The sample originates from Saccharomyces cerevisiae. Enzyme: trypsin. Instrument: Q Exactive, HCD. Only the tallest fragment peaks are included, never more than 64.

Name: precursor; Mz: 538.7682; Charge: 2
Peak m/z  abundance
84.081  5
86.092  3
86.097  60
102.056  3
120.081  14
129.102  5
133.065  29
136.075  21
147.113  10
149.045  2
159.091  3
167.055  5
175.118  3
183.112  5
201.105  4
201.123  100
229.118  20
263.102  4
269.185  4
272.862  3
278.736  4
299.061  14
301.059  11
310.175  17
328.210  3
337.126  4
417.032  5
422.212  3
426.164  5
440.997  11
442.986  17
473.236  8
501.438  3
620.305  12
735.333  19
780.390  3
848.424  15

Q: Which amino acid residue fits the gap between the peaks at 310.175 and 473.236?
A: The difference is 163.061, which corresponds to tyrosine (Y), residue mass 163.063.

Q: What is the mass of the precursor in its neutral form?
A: The expression (m/z − 1.00728) × 2 evaluates to 1075.522 Da.

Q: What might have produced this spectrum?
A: DLIDFYYK
Confidence: 0.99
Lower-ranked matches: none in contention

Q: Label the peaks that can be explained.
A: 84.081 (imm K-NH3), 86.097 (imm L/I), 120.081 (imm F), 129.102 (y1-H2O), 136.075 (imm Y), 147.113 (y1), 201.123 (a2), 229.118 (b2), 263.102 (int(DF)), 310.175 (y2), 426.164 (int(DFY)), 473.236 (y3), 620.305 (y4), 735.333 (y5), 848.424 (y6)

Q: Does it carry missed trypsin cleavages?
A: Zero.

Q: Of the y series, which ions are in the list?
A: y1, y2, y3, y4, y5 and y6.

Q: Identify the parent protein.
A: Vacuolar morphogenesis protein 6 (VAM6, Q07468), residues 646 to 653.

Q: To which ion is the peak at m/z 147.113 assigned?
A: m/z 147.113 = y1; the last residue (K), charge 1+.